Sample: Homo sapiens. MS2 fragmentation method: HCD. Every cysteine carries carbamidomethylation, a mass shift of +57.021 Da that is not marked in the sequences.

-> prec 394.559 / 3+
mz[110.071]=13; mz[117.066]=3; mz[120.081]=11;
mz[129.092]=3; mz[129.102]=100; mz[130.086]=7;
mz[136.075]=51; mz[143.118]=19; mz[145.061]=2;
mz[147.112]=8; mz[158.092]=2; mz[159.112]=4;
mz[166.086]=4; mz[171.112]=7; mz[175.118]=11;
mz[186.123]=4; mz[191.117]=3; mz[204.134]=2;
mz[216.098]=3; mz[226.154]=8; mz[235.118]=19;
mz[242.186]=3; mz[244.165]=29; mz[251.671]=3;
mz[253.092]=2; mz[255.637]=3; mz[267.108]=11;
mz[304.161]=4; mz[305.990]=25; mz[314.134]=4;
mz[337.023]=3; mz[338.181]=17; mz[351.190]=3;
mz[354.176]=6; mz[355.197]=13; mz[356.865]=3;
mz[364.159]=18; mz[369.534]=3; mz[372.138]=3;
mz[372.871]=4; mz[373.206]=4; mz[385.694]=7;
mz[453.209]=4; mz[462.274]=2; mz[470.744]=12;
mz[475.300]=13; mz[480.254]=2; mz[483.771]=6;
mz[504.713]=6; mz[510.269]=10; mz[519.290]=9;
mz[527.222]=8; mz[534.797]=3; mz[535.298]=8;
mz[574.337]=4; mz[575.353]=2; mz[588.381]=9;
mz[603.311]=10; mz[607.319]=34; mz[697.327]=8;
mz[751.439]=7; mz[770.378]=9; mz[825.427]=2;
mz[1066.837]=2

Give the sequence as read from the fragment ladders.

The precursor's neutral mass is 1180.655 Da, given m/z 394.559 and charge 3+.

From a start of water plus a proton (19.018), the y ions read from the C-terminal end:
y1 147.112: +128.094 = K
y2 244.165: +97.053 = P
y3 373.206: +129.041 = E
y4 510.269: +137.063 = H
y5 607.319: +97.050 = P
y6 770.378: +163.059 = Y
Remaining mass between the last y ion and MH+: 411.28 = residues not identified by this step

From the N-terminus, the b series, with one proton (1.007) as its origin:
b2 242.186: +241.179 = maybe K + L/I; order not shown
b? 575.353: +333.167 = maybe F + W; order not shown

Given the precursor mass, the b ion at 242.186 and the y ion at 770.378 break bonds that are 170.11 apart: maybe A + V, or G + L/I; order not shown

Putting the steps together: [241.179][170.11]YPHEPK. This is not a full sequence.

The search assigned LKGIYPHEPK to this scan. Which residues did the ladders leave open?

LK weighs 241.179, for the gap of 241.179.
GI weighs 170.106, for the gap of 170.11.
The peptide's calculated mass is 1180.660 Da.

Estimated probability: 99%
Labelled peaks: 147.112 is y1, 244.165 is y2, 373.206 is y3, 510.269 is y4, 255.637 is y4^2, 607.319 is y5, 304.161 is y5^2, 770.378 is y6, 385.694 is y6^2, 470.744 is y8^2, 534.797 is y9^2, 356.865 is y9^3, 242.186 is b2, 575.353 is b5, 129.102 is y1-H2O, 130.086 is y1-NH3, 226.154 is y2-H2O, 355.197 is y3-H2O, 364.159 is int. PHE, 527.222 is int. YPHE, 110.071 is imm(H), 136.075 is imm(Y)